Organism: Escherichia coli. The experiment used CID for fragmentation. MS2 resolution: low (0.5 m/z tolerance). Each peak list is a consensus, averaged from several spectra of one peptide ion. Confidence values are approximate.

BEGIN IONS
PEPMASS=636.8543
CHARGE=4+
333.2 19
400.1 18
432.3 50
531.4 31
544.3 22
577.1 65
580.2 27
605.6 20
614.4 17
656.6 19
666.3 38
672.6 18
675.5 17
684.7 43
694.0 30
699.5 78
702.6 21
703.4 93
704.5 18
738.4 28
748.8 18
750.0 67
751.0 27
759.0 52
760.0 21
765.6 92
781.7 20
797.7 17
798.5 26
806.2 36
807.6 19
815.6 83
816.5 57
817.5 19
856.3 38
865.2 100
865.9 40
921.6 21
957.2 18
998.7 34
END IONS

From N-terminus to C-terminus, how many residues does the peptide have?
Residues: 24.

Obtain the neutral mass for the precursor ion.
Taking the proton mass 1.00728 off the m/z and then multiplying by 4 gives 2543.388 Da.

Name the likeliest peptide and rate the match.
TMVDDLKNQLGSTIIVLATVVEGK
Reliability: 0.99

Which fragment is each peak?
333.2 is y3, 432.3 is y4, 531.4 is y5, 703.4 is y7, 675.5 is b6, 580.2 is b10 2+, 702.6 is b13 2+, 759.0 is b14 2+, 815.6 is b15 2+, 865.2 is b16 2+, 921.6 is b17 2+, 957.2 is b18 2+, 614.4 is y6-H2O, 798.5 is y8-H2O, 656.6 is y13-H2O 2+, 544.3 is b5-H2O, 704.5 is y7 iso1